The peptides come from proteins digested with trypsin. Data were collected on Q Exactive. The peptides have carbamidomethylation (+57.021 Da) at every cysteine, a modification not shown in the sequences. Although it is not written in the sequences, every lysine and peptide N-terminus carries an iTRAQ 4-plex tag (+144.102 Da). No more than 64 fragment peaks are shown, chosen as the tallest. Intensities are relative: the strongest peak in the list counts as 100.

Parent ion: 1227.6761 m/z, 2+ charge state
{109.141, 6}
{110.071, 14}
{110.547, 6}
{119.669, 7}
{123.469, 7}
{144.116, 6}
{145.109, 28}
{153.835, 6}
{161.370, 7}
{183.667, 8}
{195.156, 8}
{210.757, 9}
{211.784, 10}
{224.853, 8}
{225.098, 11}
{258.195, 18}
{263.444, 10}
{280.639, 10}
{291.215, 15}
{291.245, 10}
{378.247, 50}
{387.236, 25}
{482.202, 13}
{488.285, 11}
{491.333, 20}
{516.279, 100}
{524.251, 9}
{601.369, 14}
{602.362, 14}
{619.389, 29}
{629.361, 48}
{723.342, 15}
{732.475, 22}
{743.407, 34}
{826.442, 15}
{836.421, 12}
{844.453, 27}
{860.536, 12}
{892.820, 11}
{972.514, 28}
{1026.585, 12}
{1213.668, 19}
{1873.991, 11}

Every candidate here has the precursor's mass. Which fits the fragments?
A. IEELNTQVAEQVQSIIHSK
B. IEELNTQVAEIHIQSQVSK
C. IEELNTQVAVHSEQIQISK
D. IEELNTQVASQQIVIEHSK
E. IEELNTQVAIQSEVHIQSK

Selected: C, IEELNTQVAVHSEQIQISK. Matched b and y ions per candidate: 9 for A, 9 for B, 14 for C, 9 for D and 10 for E.

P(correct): 99%
Peak labels: 291.22 [y1], 378.25 [y2], 491.33 [y3], 619.39 [y4], 732.48 [y5], 860.54 [y6], 1213.67 [y9], 258.20 [b1], 387.24 [b2], 516.28 [b3], 629.36 [b4], 743.41 [b5], 844.45 [b6], 972.51 [b7], 602.36 [y4-NH3], 826.44 [b6-H2O], 488.29 [a3], 601.37 [a4], 225.10 [HS internal], 482.20 [HSEQ internal], 110.07 [Imm-H], 145.11 [tag ion]